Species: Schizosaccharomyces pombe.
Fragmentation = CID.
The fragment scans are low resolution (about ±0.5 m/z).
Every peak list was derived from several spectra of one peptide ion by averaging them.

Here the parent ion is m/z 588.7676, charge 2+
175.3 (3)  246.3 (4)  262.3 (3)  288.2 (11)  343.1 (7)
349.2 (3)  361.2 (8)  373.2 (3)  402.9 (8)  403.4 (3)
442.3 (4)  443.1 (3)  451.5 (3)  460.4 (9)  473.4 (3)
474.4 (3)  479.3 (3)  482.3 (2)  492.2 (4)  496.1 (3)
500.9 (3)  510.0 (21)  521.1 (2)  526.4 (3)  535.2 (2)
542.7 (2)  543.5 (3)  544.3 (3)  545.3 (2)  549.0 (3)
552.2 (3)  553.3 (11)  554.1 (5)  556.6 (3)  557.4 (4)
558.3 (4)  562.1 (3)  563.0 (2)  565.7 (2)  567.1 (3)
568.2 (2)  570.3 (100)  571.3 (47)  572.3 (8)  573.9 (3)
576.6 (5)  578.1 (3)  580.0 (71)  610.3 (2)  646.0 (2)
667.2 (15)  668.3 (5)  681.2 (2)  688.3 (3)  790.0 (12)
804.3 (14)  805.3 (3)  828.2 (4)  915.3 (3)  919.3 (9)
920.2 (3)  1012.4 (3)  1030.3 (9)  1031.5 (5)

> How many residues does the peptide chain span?
Its length is 11 residues.

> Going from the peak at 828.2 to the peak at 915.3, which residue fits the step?
Gap 87.1: serine (S), residue mass 87.0.

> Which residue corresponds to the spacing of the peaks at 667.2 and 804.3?
Measured gap 137.1 versus residue mass 137.1: a match to histidine (H).

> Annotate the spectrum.
y_3 +SDK (349.2), y_4 +F (496.1), y_6 +GN (667.2), y_7 +H (804.3), y_8 +D (919.3), y_8(2+) (460.4), y_10(2+) +SV (553.3), b_4 (373.2), b_6 +HG (567.1), b_7 +N (681.2), b_8 +F (828.2), b_9 +S (915.3), b_10 +D (1030.3), b_5-H2O (492.2), b_10-H2O (1012.4), b_5 or y_9(2+) (510.0), p-H2O(2+) (580.0), y_6 13C (668.3), y_7 13C (805.3), y_8 13C (920.2), b_10 13C (1031.5)

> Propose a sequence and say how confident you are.
ASVDHGNFSDK
Reliability: high, 99%
Competing matches: none found

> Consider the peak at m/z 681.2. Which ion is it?
At m/z 681.2 the ion is b_7, which denotes the first 7 residues (ASVDHGN), charge 1+.

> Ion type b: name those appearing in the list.
b4, b6, b7, b8, b9 and b10.